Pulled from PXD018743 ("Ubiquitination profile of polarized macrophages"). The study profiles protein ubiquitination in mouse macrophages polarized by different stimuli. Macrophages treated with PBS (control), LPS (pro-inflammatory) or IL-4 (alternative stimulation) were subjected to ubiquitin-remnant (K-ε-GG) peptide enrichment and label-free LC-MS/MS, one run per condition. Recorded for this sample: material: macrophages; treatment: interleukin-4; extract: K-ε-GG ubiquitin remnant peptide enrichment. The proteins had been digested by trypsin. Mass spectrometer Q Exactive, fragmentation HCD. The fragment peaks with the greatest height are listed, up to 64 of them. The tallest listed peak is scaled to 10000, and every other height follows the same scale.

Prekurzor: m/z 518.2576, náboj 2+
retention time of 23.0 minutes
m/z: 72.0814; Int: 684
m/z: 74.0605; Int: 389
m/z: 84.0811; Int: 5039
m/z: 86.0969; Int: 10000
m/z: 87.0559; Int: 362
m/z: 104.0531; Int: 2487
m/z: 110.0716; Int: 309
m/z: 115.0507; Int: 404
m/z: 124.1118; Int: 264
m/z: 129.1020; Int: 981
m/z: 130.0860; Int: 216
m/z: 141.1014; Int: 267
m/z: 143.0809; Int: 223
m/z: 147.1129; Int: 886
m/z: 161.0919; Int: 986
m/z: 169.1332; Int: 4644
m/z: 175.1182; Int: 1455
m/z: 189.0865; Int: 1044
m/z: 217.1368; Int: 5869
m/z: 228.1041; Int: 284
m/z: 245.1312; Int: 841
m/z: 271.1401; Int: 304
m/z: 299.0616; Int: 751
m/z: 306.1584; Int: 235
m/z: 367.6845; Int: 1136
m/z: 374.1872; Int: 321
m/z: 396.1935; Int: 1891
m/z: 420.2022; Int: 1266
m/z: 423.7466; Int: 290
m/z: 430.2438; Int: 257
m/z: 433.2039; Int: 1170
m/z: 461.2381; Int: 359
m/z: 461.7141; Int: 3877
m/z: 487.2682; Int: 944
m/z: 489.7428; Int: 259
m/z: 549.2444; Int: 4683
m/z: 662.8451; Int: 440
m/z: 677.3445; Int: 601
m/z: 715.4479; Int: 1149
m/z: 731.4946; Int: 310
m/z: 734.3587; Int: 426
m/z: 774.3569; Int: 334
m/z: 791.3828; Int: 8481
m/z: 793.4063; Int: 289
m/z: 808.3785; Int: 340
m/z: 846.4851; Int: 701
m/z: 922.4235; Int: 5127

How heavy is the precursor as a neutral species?
A neutral mass of 1034.501 Da follows from (m/z − 1.00728) × 2.

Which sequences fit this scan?
IMK(gg)ENMR (almost certain, 99%)

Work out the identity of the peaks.
86.10	Imm-L/I
87.06	Imm-N
104.05	Imm-M
175.12	y1+
217.14	a2+
245.13	b2+
306.16	y2+
374.19	int MK(gg)
396.19	y5++
420.20	y3+
461.71	y6++
487.27	b3+
549.24	y4+
774.36	y5-NH3+
791.38	y5+
922.42	y6+

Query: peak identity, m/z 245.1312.
m/z 245.1312 is labelled b2+, which refers to the first 2 residues (IM), charge 1+.

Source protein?
Receptor-type tyrosine-protein phosphatase epsilon (Ptpre, P49446), residues 437 to 443.